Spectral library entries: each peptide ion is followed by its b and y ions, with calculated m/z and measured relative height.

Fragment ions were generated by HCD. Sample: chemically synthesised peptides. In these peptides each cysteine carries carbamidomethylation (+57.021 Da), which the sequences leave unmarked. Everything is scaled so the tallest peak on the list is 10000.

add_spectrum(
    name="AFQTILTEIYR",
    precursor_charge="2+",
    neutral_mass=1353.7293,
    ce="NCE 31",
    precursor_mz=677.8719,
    mz=[175.119, 219.113, 338.182, 347.171, 448.219, 451.266, 561.303, 568.819, 580.309, 674.387, 681.357, 794.441, 907.525, 1008.572, 1136.631],
    RelativeIntensity=[1400, 2000, 900, 1300, 1801, 1100, 400, 200, 1400, 200, 5000, 10000, 3601, 5601, 1600],
    ann=["y1", "b2", "y2", "b3", "b4", "y3", "b5", "y9^2+", "y4", "b6", "y5", "y6", "y7", "y8", "y9"]
)

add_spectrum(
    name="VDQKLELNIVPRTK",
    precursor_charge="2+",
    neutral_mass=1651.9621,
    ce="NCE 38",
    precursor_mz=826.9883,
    mz=[147.113, 215.103, 248.160, 343.161, 404.262, 471.256, 501.314, 584.340, 600.383, 655.911, 826.467, 827.510, 940.594, 1069.636, 1182.720, 1310.815, 1438.874],
    RelativeIntensity=[1000, 2200, 400, 2800, 500, 400, 8901, 2400, 3701, 400, 700, 6499, 7202, 9902, 10000, 1801, 400],
    ann=["y1", "b2", "y2", "b3", "y3", "b4", "y4", "b5", "y5", "y11^2+", "b7", "y7", "y8", "y9", "y10", "y11", "y12"]
)

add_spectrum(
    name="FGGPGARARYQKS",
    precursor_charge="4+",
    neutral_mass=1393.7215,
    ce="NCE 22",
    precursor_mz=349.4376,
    mz=[106.050, 205.097, 345.182, 378.544, 397.551, 416.558, 518.786, 567.312],
    RelativeIntensity=[200, 200, 100, 1700, 2100, 10000, 300, 800],
    ann=["y1", "b2", "b10^3+", "y10^3+", "y11^3+", "y12^3+", "y9^2+", "y10^2+"]
)

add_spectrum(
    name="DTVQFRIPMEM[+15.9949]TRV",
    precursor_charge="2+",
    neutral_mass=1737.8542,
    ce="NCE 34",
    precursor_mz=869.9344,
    mz=[217.082, 274.187, 316.150, 375.235, 444.209, 522.270, 591.277, 747.378, 811.395, 812.421, 860.462, 879.406, 992.490, 1088.556, 1217.598],
    RelativeIntensity=[6001, 3999, 2000, 3000, 3999, 2000, 1000, 7002, 2000, 10000, 5000, 5000, 2000, 1000, 3999],
    ann=["b2", "y2", "b3", "y3", "b4", "y4", "b5", "b6", "b13^2+", "y13^2+", "b7", "y7", "y8", "b9", "b10"]
)

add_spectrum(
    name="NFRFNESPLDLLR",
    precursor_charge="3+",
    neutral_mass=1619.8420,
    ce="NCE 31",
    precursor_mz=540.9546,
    mz=[175.119, 262.119, 283.148, 288.203, 340.169, 363.729, 401.287, 404.690, 407.245, 418.220, 448.206, 496.733, 516.314, 565.288, 629.398, 679.331, 680.373, 726.451, 753.907, 808.374, 813.483, 895.406, 942.525],
    RelativeIntensity=[1700, 600, 900, 500, 400, 6099, 1801, 1300, 500, 400, 500, 300, 4600, 300, 3301, 1500, 1000, 10000, 400, 2800, 1000, 2300, 100],
    ann=["y1", "b2", "b4^2+", "y2", "b5^2+", "y6^2+", "y3", "b6^2+", "y7^2+", "b3", "b7^2+", "b8^2+", "y4", "b4", "y5", "b5", "y11^2+", "y6", "y12^2+", "b6", "y7", "b7", "y8"]
)

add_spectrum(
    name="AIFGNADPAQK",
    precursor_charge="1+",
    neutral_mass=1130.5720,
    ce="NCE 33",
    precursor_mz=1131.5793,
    mz=[185.128, 275.171, 332.197, 346.208, 389.218, 443.261, 503.261, 558.288, 574.298, 629.325, 689.325, 743.368, 800.390, 857.415, 947.458],
    RelativeIntensity=[300, 900, 200, 700, 200, 10000, 300, 700, 400, 400, 600, 300, 600, 300, 700],
    ann=["b2", "y2", "b3", "y3", "b4", "y4", "b5", "y5", "b6", "y6", "b7", "y7", "y8", "b9", "y9"]
)

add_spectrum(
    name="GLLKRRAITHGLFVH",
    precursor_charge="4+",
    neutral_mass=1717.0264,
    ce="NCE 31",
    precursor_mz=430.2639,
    mz=[156.077, 171.113, 237.131, 255.145, 258.152, 355.193, 362.751, 382.912, 398.269, 401.919, 402.214, 439.614, 488.637, 505.335, 515.298, 516.648, 572.319, 573.865, 602.375, 658.917, 732.452],
    RelativeIntensity=[10000, 385, 192, 1538, 192, 385, 192, 2693, 192, 2886, 2307, 961, 577, 2307, 769, 385, 2115, 1346, 3655, 2307, 1731],
    ann=["y1", "b2", "y6^3+", "y2", "y4^2+", "y6^2+", "b6^2+", "b10^3+", "b7^2+", "b11^3+", "y3", "b12^3+", "b13^3+", "b9^2+", "y4", "y13^3+", "y5", "b10^2+", "b11^2+", "b12^2+", "b13^2+"]
)

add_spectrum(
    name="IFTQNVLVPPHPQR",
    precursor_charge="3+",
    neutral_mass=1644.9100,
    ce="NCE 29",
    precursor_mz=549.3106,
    mz=[175.119, 261.160, 269.148, 317.675, 362.207, 366.201, 400.230, 415.735, 472.277, 521.811, 537.289, 578.833, 604.309, 634.342, 642.862, 693.386, 703.377, 731.395, 766.920, 816.461, 830.463, 943.547, 1042.616, 1156.659],
    RelativeIntensity=[200, 1700, 1100, 700, 400, 10000, 1500, 700, 300, 300, 600, 600, 400, 1899, 300, 1200, 700, 9800, 400, 300, 1300, 1200, 200, 300],
    ann=["y1", "b2", "y4^2+", "y5^2+", "b3", "y6^2+", "y3", "y7^2+", "y8^2+", "y9^2+", "y4", "y10^2+", "b5", "y5", "y11^2+", "y12^2+", "b6", "y6", "y13^2+", "b7", "y7", "y8", "y9", "y10"]
)

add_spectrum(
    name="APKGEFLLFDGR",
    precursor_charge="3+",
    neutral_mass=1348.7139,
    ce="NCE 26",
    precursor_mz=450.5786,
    mz=[169.097, 175.119, 232.140, 247.622, 297.192, 304.164, 315.666, 347.167, 372.208, 428.750, 483.256, 494.236, 607.320, 630.325, 639.846, 720.404, 743.409, 856.493],
    RelativeIntensity=[200, 200, 5200, 1700, 200, 1700, 600, 4199, 900, 200, 500, 10000, 4800, 3899, 200, 200, 4500, 700],
    ann=["b2", "y1", "y2", "y4^2+", "b3", "y5^2+", "b6^2+", "y3", "b7^2+", "b8^2+", "b5", "y4", "y5", "b6", "y11^2+", "y6", "b7", "b8"]
)

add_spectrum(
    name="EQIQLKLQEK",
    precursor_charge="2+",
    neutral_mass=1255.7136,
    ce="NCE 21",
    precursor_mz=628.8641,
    mz=[258.108, 276.155, 500.314, 517.298, 645.393, 758.477, 886.536, 999.620, 1110.615],
    RelativeIntensity=[10000, 5000, 5000, 7500, 7500, 5000, 10000, 10000, 5000],
    ann=["b2", "y2", "y8^2+", "y4", "y5", "y6", "y7", "y8", "b9"]
)

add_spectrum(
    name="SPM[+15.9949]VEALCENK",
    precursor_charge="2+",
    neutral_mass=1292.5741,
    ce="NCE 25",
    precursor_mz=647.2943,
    mz=[147.113, 185.092, 261.156, 332.127, 390.198, 431.196, 550.229, 555.252, 560.238, 603.778, 631.276, 663.313, 734.350, 744.360, 863.393, 962.461, 1109.497],
    RelativeIntensity=[500, 1500, 1500, 1500, 1000, 3501, 3000, 3999, 2000, 10000, 1500, 2000, 4500, 1000, 7500, 5000, 2500],
    ann=["y1", "b2", "y2", "b3", "y3", "b4", "y4", "y9^2+", "b5", "y10^2+", "b6", "y5", "y6", "b7", "y7", "y8", "y9"]
)

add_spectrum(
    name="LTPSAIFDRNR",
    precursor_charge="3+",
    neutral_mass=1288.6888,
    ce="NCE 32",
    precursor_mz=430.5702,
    mz=[175.119, 215.139, 223.135, 289.162, 354.183, 410.725, 445.263, 446.243, 489.759, 538.286, 588.810, 707.358, 978.512],
    RelativeIntensity=[800, 3601, 1300, 500, 300, 600, 800, 2500, 8101, 10000, 500, 200, 100],
    ann=["y1", "b2", "y3^2+", "y2", "y5^2+", "y6^2+", "y3", "y7^2+", "y8^2+", "y9^2+", "y10^2+", "y5", "y8"]
)

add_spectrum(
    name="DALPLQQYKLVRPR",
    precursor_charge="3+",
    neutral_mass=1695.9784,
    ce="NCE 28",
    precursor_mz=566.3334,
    mz=[187.071, 300.155, 530.325, 594.354, 650.896, 699.422, 755.964],
    RelativeIntensity=[1100, 500, 100, 600, 400, 10000, 500],
    ann=["b2", "b3", "y8^2+", "y9^2+", "y10^2+", "y11^2+", "y12^2+"]
)

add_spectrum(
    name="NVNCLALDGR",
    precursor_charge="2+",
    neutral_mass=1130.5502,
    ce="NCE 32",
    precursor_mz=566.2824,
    mz=[175.119, 214.119, 232.140, 328.162, 347.167, 402.705, 459.727, 460.251, 488.192, 531.289, 601.276, 644.373, 804.403, 918.446, 1017.515],
    RelativeIntensity=[300, 3201, 4399, 700, 1300, 200, 200, 2000, 500, 5200, 100, 3301, 3201, 10000, 100],
    ann=["y1", "b2", "y2", "b3", "y3", "y7^2+", "y8^2+", "y4", "b4", "y5", "b5", "y6", "y7", "y8", "y9"]
)